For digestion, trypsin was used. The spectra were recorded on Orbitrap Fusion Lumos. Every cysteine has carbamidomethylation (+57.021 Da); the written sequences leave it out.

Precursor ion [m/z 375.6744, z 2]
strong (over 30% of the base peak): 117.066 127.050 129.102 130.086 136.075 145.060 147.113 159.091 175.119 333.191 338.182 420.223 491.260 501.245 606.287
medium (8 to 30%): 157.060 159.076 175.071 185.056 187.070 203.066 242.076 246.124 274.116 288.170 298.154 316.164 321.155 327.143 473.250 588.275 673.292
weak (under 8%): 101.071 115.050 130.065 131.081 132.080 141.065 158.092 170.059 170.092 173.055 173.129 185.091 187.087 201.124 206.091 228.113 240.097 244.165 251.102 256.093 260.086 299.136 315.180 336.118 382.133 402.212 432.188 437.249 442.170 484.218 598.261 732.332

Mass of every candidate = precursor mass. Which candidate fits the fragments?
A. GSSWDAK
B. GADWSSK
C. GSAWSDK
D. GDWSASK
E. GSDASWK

Candidate E: GSDASWK. Totals of matched b and y ions: 3 for A, 1 for B, 3 for C, 2 for D and 7 for E.

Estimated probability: 0.99
Peak identities: 117.066 is a2; 127.050 is b2-18; 129.102 is y1-18; 130.086 is y1-17; 131.081 is int AS-28; 141.065 is int AS-18; 145.060 is b2; 147.113 is y1; 159.076 is int AS; 159.091 is immonium W; 175.071 is int SD-28; 185.056 is int SD-18; 187.070 is int DA; 203.066 is int SD; 242.076 is b3-18; 246.124 is int SW-28; 260.086 is b3; 274.116 is int SW; 315.180 is y2-18; 316.164 is y2-17; 333.191 is y2; 402.212 is y3-18; 420.223 is y3; 473.250 is y4-18; 491.260 is y4; 588.275 is y5-18; 606.287 is y5